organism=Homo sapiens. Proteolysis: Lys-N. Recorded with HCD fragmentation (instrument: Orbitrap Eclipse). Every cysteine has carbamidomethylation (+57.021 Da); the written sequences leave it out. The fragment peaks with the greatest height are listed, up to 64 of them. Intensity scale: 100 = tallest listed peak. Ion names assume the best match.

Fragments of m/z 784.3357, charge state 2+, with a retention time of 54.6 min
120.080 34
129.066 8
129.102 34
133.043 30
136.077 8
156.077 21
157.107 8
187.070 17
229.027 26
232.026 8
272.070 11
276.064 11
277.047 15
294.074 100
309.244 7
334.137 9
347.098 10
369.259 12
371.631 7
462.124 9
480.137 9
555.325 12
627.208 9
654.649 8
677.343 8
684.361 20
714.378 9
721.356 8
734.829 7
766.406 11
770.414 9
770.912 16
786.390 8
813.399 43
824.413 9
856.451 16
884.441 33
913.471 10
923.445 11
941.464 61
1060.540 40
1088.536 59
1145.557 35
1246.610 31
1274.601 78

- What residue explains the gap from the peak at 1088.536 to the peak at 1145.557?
  Difference 57.021, in line with glycine (G) (residue mass 57.021).

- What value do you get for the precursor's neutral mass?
  1566.657 Da, from (m/z − 1.00728) × 2.

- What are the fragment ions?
  y2 294.074 | y4 480.137 | y5 627.208 | b3 369.259 | b5 555.325 | b6 684.361 | b7 813.399 | b8 884.441 | b9 941.464 | b10 1088.536 | b11 1145.557 | b12 1274.601 | y2-H2O 276.064 | y4-H2O 462.124 | b9-H2O 923.445 | a8 856.451 | a9 913.471 | a10 1060.540 | internal AG 129.066 | internal GE 187.070 | internal FGE 334.137 | internal GEC 347.098 | imm(F) 120.080 | imm(C(cam)) 133.043

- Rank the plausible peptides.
  RLVGEEEAGFGECD
Conf.: 99%

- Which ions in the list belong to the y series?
  y2, y4 and y5.

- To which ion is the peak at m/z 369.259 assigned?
  m/z 369.259 is assigned as b3, that is, the first 3 residues (RLV), charge 1+.

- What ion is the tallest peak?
  What appears at m/z 294.074 is y2, namely the last 2 residues (CD), charge 1+.

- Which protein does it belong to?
  Endonuclease domain-containing 1 protein (ENDOD1, O94919), residues 22 to 35.